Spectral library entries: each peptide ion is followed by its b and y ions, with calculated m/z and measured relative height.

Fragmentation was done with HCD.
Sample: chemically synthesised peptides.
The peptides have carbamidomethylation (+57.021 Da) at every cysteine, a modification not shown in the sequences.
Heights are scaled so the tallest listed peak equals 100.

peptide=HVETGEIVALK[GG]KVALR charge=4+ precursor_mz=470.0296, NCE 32
175.12	23	y1
237.13	17	b2
288.20	7	y2
359.24	18	y3
366.18	6	b3
371.25	8	y9+++
414.77	23	y6++
458.31	22	y4
467.22	9	b4
471.32	45	y7++
506.83	100	y8++
524.25	22	b5
556.37	77	y9++
586.40	37	y5
612.91	15	y10++
653.29	81	b6
766.37	29	b7
828.54	12	y6
941.63	8	y7
1012.66	8	y8

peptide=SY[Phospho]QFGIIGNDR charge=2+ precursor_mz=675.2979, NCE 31
175.12	18	y1
290.15	3	y2
331.07	58	b2
404.19	6	y3
446.24	2	y8++
459.13	56	b3
461.21	71	y4
574.29	83	y5
606.20	10	b4
663.22	11	b5
687.38	18	y6
744.40	100	y7
776.30	7	b6
891.47	72	y8
1019.53	27	y9

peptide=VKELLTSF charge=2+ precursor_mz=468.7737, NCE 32
166.09	100	y1
228.17	10	b2
253.12	72	y2
342.72	2	b6++
354.17	5	y3
357.21	11	b3
467.25	2	y4
470.30	9	b4
583.38	9	b5
684.43	5	b6
771.46	5	b7
837.47	10	y7

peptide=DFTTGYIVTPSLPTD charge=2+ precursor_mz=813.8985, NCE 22
235.09	3	y2
263.10	3	b2
332.15	100	y3
364.15	2	b3
445.23	4	y4
465.20	1	b4
522.22	3	b5
629.31	60	y6
685.28	17	b6
730.36	58	y7
798.37	19	b7
829.43	9	y8
897.44	25	b8
942.51	11	y9
998.48	26	b9
1105.58	2	y10
1162.60	2	y11
1182.57	2	b11
1295.65	12	b12

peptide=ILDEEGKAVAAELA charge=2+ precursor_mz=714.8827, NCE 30
203.14	87	y2
227.18	62	b2
332.18	6	y3
342.20	29	b3
471.24	11	b4
478.26	6	b9++
513.78	29	b10++
544.29	6	y11++
549.30	23	b11++
600.29	15	b5
785.40	12	b7
829.48	13	y9
856.44	33	b8
955.51	49	b9
958.52	9	y10
1026.55	33	b10
1087.56	7	y11
1097.58	34	b11
1202.59	30	y12
1226.63	100	b12

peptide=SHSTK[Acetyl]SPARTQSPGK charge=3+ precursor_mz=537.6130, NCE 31
147.11	5	y1
204.13	3	y2
225.10	56	b2
301.19	17	y3
312.13	6	b3
388.22	3	y4
471.26	2	y9++
514.78	4	y10++
583.28	2	b5
599.83	8	y11++
612.31	6	b11++
650.35	22	y12++
655.83	8	b12++
670.32	2	b6
693.87	100	y13++
732.86	5	b14++
941.52	7	y9
1028.55	6	y10

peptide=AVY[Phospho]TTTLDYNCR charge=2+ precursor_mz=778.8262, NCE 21
171.11	18	b2
175.12	6	y1
335.15	9	y2
414.14	53	b3
449.19	19	y3
515.19	30	b4
521.73	2	y8++
612.26	28	y4
616.24	16	b5
693.77	37	y10++
717.29	13	b6
727.28	100	y5
743.31	6	y11++
830.37	23	b7
840.37	48	y6
941.41	51	y7
945.40	16	b8
1042.46	35	y8
1108.46	7	b9
1143.51	40	y9
1386.54	24	y10

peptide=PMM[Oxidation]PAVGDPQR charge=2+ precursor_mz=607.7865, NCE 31
175.12	8	y1
229.10	33	b2
376.14	58	b3
400.23	71	y3
420.22	8	y8++
493.74	15	y9++
544.23	4	b5
572.28	17	y5
643.29	4	b6
671.35	8	y6
742.38	6	y7
815.34	6	b8
839.44	100	y8
986.47	10	y9
1117.51	2	y10

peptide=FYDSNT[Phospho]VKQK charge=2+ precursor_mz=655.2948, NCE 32
147.11	22	y1
275.17	26	y2
311.14	42	b2
403.27	54	y3
426.17	26	b3
500.23	14	y8++
502.33	23	y4
581.76	19	y9++
797.39	10	y6
884.42	55	y7
999.45	100	y8
1162.51	14	y9
1163.48	7	b9

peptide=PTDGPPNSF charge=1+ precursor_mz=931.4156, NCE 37
199.11	10	b2
314.13	9	b3
367.16	11	y3
371.16	28	b4
464.21	28	y4
468.21	22	b5
561.27	100	y5